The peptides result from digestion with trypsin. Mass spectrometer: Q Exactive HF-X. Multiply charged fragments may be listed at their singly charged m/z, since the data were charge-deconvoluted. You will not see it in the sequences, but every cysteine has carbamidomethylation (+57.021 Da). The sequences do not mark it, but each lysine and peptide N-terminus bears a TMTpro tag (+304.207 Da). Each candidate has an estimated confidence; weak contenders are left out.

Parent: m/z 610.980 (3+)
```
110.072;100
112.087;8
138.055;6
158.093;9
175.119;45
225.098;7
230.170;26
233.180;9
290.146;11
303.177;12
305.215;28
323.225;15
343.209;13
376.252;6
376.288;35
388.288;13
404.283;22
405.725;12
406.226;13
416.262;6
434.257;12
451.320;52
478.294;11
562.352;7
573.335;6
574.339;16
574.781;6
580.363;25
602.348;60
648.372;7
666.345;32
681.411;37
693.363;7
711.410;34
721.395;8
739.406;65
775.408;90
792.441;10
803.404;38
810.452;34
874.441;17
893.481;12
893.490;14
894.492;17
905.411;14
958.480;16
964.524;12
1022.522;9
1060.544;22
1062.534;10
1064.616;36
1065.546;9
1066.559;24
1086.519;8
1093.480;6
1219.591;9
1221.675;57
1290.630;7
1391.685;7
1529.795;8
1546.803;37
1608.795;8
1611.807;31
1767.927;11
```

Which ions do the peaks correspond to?
451.320 y1, 580.363 y2, 681.411 y3, 810.452 y4, 404.283 b1, 666.345 b3, 803.404 b4, 874.441 b5, 562.352 y2-H2O, 792.441 y4-H2O, 893.490 y5-CH4SO, 964.524 y6-CH4SO, 574.781 y7-NH3++, 602.348 b3-CH4SO, 739.406 b4-CH4SO, 1086.519 b7-CH4SO, 376.288 a1, 775.408 a4, 110.072 imm H, 305.215 tag ion

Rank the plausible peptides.
VM[Oxidation]DHAM[Oxidation]ETEK 99%

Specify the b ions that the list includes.
b1, b3, b4 and b5.

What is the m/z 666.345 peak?
Ion b3 is the peak at m/z 666.345: the first 3 residues (VMD), charge 1+.

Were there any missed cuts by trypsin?
Missed sites: 0.

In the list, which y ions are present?
y1, y2, y3 and y4.